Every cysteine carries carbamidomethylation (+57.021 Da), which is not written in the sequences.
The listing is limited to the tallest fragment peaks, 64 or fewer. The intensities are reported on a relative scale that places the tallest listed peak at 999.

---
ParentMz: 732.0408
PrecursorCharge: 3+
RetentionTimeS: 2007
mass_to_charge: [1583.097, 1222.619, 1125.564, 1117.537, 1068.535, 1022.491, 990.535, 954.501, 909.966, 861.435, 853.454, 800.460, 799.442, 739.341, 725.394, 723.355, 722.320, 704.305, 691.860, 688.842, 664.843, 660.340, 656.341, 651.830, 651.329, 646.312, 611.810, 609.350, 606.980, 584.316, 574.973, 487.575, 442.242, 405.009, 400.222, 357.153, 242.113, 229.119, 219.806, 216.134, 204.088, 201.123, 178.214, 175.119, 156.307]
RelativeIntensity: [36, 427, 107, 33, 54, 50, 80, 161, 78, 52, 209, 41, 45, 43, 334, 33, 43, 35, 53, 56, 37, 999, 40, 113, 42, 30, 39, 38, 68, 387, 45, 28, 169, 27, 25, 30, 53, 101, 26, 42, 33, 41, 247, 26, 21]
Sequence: VEFPHKEPLCSASKPGAPSR, 90%
Modifications: only the fixed ones | Chemical formula: C96H152N28O29S | Precursor error: +0.2 ppm | Bonds covered: 7 of 19 | Residues whose order the peaks leave open: V1-E2, H5-L9, C10-A12, S13-K14, P15-S19
Ions assigned: y1 (175.12), a2 (201.12), b2 (229.12), y8++ (400.22), y6 (584.32), y17+++ (606.98), y8 (799.44), y9-NH3 (853.45), y16++ (861.44), y17++ (909.97), y11 (1117.54)

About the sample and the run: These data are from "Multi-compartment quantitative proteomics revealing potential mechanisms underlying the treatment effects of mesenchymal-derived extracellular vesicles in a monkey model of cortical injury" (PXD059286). The sample originates from Macaca mulatta. Recorded for this sample: material: depleted plasma; health: cortical injury of primary motor cortex; time: 14 days after injury (before second infusion). The digestion used trypsin. Setup: Orbitrap Fusion Lumos, HCD.